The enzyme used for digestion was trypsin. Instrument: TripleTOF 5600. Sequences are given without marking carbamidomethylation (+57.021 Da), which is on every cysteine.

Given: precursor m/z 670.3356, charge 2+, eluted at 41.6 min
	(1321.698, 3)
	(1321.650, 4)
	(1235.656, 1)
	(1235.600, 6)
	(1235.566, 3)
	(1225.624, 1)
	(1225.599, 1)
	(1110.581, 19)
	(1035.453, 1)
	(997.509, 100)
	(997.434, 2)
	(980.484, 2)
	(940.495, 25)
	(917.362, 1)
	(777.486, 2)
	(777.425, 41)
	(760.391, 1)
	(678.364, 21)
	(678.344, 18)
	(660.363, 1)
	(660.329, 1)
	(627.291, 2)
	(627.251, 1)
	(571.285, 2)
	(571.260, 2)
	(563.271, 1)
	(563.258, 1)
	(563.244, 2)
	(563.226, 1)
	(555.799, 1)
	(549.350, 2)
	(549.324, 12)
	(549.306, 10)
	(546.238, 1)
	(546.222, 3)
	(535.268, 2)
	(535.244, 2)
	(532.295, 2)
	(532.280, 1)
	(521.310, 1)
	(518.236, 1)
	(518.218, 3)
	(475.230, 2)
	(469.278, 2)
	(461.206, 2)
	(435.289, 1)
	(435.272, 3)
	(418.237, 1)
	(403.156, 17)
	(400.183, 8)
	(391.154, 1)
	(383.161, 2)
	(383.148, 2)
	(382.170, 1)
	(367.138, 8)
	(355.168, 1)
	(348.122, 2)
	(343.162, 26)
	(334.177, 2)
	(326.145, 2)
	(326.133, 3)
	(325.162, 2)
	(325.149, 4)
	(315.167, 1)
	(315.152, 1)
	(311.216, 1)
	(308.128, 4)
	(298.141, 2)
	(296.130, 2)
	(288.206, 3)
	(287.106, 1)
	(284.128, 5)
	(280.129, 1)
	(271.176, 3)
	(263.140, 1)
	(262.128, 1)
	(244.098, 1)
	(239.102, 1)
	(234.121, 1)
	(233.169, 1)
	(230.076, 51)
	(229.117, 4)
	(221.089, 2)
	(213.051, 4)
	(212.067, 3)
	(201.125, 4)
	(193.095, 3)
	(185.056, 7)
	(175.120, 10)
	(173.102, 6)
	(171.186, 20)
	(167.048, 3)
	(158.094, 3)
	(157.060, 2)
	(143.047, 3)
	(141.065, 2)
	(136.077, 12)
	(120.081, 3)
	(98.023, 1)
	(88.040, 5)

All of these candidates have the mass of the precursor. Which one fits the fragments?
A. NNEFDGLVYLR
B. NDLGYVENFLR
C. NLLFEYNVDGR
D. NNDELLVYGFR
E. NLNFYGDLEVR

B fits best.

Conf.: confident, 99%
What each peak is: imm. D (88.040), imm. F (120.081), imm. Y (136.077), y1-NH3 (158.094), y1 (175.120), internal DL-CO (201.125), b2-H2O (212.067), b2-NH3 (213.051), internal DL (229.117), b2 (230.076), internal YV (263.140), y2-NH3 (271.176), y2 (288.206), a3 (315.167), b3-H2O (325.149), b3-NH3 (326.133), internal LGY (334.177), b3 (343.162), b4-H2O (382.170), b4-NH3 (383.161), b4 (400.183), y3-NH3 (418.237), y3 (435.272), y4-NH3 (532.295), b5-NH3 (546.222), y4 (549.306), y9^2 (555.799), b5 (563.244), y5 (678.364), y6-NH3 (760.391), y6 (777.425), y7 (940.495), y8-NH3 (980.484), y8 (997.509), b9-NH3 (1035.453), y9 (1110.581), y10 (1225.624)